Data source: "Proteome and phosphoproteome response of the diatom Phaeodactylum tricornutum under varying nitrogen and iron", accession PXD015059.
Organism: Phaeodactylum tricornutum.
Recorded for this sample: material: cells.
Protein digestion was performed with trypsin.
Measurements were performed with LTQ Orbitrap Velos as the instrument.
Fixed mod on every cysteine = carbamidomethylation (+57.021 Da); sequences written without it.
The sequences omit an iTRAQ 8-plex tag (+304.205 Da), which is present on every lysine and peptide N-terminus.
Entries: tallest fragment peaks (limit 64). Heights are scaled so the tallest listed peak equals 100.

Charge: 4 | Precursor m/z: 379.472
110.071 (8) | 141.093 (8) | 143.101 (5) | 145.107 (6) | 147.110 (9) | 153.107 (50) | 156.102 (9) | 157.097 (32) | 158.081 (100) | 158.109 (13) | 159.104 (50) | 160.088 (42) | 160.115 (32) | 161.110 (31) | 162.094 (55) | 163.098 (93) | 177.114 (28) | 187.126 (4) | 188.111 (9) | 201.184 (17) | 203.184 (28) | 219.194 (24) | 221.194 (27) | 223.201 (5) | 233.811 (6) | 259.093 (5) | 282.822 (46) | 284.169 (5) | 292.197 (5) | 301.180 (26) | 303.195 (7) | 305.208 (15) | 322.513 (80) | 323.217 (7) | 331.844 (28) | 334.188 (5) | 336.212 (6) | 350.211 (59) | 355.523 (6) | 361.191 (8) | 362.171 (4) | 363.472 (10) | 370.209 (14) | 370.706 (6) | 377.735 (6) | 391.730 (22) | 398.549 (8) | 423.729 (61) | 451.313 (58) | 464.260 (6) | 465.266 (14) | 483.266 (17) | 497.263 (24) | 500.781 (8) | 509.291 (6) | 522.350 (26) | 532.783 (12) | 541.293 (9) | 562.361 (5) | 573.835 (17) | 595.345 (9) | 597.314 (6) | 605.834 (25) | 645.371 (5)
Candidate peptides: {"TRHM[Oxidation]FAK": "strong, 90%"}
Modifications: oxidation on M4
Elemental formula: C53[13C]14H111N19[15N]2O16S
Calculated mass: 1513.8649 Da
Cleavages seen: 5 of 6
Protein: 60S ribosomal protein L21 (PTTT1_LOCUS7549, A0A8J9S110)
Order taken from the database: T1-R2
Fragment annotation: y1 (451.313), y2 (522.350), b2 (562.361), b3++ (350.211), b3+++ (233.811), b4++ (423.729), b4+++ (282.822), b5++ (497.263), b5+++ (331.844), b6++ (532.783), b6+++ (355.523), p-CH4SO++++ (363.472), imm. H (110.071), tag ion (305.208)